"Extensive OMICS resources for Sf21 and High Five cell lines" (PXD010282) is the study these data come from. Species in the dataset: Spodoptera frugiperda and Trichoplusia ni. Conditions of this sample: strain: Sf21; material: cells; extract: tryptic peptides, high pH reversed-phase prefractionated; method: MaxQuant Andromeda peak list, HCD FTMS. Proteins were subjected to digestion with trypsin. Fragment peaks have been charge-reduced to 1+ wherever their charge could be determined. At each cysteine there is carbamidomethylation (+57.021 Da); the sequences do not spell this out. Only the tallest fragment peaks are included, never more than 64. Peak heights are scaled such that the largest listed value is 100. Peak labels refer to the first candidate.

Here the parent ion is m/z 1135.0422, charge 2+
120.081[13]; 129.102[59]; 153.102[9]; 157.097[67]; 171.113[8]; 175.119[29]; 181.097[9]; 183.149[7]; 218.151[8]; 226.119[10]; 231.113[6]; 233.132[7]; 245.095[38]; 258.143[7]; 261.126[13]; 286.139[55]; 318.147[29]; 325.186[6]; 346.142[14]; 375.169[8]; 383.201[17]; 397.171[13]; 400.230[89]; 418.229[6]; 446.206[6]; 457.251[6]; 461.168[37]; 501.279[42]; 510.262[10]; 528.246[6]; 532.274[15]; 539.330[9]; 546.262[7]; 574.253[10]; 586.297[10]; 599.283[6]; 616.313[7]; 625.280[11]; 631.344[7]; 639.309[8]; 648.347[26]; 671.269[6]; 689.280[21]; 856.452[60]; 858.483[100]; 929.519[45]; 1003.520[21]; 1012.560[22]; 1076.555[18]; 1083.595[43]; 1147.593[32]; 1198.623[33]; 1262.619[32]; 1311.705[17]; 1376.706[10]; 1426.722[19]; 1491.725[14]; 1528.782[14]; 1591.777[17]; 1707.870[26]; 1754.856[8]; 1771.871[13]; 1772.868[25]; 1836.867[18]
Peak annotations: immonium F = 120.081, y1-H2O = 129.102, b2-H2O = 153.102, b2 = 171.113, y2 = 218.151, b3 = 318.147, y4 = 418.229, b5-NH3 = 528.246, y5 = 532.274, b6-NH3 = 599.283, b6 = 616.313, y6 = 631.344, y9 = 856.452, y10 = 1003.520, y12 = 1262.619
Proposed sequence: GIM(+15.99)LNAVEYCVFPGAVNAEAK (prob. 0.90)
Formula: C100H157N25O31S2
Calculated mass: 2268.0919 Da
Backbone bonds with an ion: 10 of 20
Residues whose order the peaks leave open: G1-I2, L4-A6, V7-Y9, C10-V11, P13-A15, A18-E19, A20-K21